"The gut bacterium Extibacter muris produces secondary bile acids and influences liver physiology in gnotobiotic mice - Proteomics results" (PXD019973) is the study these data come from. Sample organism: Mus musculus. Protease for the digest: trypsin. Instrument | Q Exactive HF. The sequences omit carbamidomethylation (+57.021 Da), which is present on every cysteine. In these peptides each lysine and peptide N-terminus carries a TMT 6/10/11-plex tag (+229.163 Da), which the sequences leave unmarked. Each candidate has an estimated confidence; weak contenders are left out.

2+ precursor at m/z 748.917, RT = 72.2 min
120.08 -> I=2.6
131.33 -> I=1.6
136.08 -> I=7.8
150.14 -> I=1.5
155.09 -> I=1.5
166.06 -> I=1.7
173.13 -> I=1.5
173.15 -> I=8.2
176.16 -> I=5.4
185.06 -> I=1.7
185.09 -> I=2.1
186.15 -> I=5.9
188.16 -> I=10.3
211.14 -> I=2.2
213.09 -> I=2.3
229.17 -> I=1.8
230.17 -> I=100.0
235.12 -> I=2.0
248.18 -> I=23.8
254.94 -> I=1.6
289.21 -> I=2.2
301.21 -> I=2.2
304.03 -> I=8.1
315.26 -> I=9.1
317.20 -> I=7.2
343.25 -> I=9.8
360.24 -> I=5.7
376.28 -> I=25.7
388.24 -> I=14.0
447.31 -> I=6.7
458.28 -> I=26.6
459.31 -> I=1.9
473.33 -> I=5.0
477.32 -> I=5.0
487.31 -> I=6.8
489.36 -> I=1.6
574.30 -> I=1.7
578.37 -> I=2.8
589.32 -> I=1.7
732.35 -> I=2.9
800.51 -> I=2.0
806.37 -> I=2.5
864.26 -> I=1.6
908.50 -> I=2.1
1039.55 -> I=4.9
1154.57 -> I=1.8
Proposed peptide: IN(deam)MCGLTTK
Confidence in the match: 99%
PTMs: deamidation on N2
Monoisotopic mass: 1495.8144 Da
Bond coverage: 7 of 8
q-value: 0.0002
Protein's organism: Mus musculus
Observed mass: 1495.819 Da
Assigned peaks:
  230.17 whole tag
  315.26 a1
  343.25 b1
  376.28 y1
  458.28 b2
  459.31 y2-H2O
  477.32 y2
  578.37 y3
  589.32 b3
  806.37 b5
  908.50 y6
  1039.55 y7
  1154.57 y8